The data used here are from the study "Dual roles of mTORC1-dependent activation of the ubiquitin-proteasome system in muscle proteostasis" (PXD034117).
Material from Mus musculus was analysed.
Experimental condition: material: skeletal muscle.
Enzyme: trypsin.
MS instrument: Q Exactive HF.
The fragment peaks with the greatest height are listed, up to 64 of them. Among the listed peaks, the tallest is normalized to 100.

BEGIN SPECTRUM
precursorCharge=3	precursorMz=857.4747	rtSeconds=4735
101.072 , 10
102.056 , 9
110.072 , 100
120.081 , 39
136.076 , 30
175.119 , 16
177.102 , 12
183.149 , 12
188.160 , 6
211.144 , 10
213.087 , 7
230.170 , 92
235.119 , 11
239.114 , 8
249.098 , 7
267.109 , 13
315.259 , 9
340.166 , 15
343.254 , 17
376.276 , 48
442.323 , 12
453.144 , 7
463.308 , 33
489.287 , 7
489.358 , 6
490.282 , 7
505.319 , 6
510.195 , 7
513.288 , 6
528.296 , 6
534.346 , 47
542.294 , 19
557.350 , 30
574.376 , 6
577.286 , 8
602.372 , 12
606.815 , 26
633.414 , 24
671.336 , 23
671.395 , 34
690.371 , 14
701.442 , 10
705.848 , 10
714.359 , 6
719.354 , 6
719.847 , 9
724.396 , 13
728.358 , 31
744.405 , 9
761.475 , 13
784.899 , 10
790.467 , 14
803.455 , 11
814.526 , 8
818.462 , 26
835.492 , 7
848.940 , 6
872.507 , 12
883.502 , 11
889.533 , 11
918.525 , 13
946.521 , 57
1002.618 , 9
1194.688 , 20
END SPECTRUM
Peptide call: [+229.1629]-LVDNFQHEENLLQQVASK[+229.1629]
Conf.: near certain
Mods: a TMT 6/10/11-plex tag on the N-terminus and a TMT 6/10/11-plex tag on K18; Formula: C108[13C]8H186N28[15N]2O35; Mass error: +4.5 ppm; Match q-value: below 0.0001
Peak annotations: [(101.072, "imm. Q"), (102.056, "imm. E"), (110.072, "imm. H"), (120.081, "imm. F"), (230.170, "cleaved tag"), (239.114, "internal HE-CO"), (249.098, "internal HE-H2O"), (267.109, "internal HE"), (315.259, "a1+"), (343.254, "b1+"), (376.276, "y1+"), (442.323, "b2+"), (463.308, "y2+"), (510.195, "internal HEEN"), (534.346, "y3+"), (542.294, "b7++"), (557.350, "b3+"), (606.815, "b8++"), (633.414, "y4+"), (671.336, "b9++"), (671.395, "b4+"), (719.354, "b10-H2O++"), (719.847, "b10-NH3++"), (728.358, "b10++"), (761.475, "y5+"), (784.899, "b11++"), (790.467, "a5+"), (818.462, "b5+"), (872.507, "y6-NH3+"), (889.533, "y6+"), (918.525, "a6+"), (946.521, "b6+"), (1002.618, "y7+")]
Likely also present: [+229.1629]-M[+15.9949]AEILSGTETVPLTPVAQEALR, charge 3, m/z 857.80; its peaks: y1+ 175.119, b3+ 577.286, b4+ 690.371, b5+ 803.455, y8+ 883.502, y11+ 1194.688